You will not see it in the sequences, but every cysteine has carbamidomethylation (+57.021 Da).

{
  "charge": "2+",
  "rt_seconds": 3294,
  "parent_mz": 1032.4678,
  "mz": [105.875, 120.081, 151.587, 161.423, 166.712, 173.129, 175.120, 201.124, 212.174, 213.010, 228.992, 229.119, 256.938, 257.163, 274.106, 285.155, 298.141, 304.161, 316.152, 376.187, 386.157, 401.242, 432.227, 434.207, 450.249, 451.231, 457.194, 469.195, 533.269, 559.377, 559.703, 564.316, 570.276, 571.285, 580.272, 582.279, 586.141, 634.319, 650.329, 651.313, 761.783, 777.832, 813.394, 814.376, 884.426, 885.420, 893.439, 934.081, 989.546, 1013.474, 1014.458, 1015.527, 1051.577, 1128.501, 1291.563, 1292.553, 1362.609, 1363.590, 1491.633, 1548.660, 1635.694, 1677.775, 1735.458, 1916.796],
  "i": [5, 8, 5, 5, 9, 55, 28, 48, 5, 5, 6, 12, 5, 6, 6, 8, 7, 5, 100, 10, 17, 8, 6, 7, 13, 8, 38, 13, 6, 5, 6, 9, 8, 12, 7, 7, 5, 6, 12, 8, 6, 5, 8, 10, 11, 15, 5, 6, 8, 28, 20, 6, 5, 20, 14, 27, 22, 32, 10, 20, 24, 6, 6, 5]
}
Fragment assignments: 175.120 y1; 304.161 y2; 451.231 y3; 580.272 y4; 651.313 y5; 814.376 y6; 885.420 y7; 1014.458 y8; 1292.553 y10; 1363.590 y11; 1491.633 y12; 1548.660 y13; 1635.694 y14; 201.124 b2; 316.152 b3; 434.207 y3-NH3; 298.141 b3-H2O; 173.129 a2; 229.119 int. DL; 120.081 immonium F
Interpretation: TVDLSGQAYDEAYAEFQ(+0.98)R [likely, 65%]; TVDLSGQ(+0.98)AYDEAYAEFQR [unlikely, 35%]
Localization is not certain.

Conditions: Origin (species): Homo sapiens. Sample conditions: clinical group: histologically normal; time: adult; material: heart; extract: basic reversed-phase peptide fractionation; method: basic reversed-phase fractionation, LTQ Orbitrap Velos; fraction: 25. Proteins were cut into peptides with trypsin. Dissociation method: HCD.